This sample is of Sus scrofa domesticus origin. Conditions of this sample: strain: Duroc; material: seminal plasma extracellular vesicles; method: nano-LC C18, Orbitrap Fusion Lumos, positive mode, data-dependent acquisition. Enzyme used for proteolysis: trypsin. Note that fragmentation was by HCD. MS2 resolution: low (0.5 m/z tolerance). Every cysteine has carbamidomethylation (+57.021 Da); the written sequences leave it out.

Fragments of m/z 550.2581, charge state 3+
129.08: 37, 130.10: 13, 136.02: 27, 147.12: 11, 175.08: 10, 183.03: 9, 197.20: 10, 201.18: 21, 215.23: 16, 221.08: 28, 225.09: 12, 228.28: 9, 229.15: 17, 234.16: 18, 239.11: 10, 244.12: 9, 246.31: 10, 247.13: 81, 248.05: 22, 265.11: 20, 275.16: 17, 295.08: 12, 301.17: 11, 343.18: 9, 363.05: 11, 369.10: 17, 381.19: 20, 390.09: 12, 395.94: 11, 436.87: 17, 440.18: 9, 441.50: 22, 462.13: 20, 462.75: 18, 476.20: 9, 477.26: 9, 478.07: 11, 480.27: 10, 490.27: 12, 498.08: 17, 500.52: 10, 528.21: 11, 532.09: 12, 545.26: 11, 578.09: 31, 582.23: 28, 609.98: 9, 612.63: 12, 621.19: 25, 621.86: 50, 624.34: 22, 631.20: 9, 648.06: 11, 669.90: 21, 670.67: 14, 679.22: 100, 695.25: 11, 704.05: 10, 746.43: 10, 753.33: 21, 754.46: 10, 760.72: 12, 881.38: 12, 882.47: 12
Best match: EYDSCIKEGSVFSK - 0.99
Chemical formula: C71H109N17O26S
Precursor error: +4.5 ppm
Share of listed intensity explained: 34%
Cleavages seen: 10 of 13
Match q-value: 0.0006
Measured neutral mass: 1647.752 Da
Explained peaks:
- 147.12: y1
- 234.16: y2
- 381.19: y3
- 480.27: y4
- 624.34: y6
- 753.33: y7
- 881.38: y8
- 441.50: y8(2+)
- 498.08: y9(2+)
- 578.09: y10(2+)
- 679.22: y12(2+)
- 129.08: y1-H2O
- 390.09: b3-H2O
- 265.11: a2
- 136.02: Imm-Y
- 754.46: y7 iso1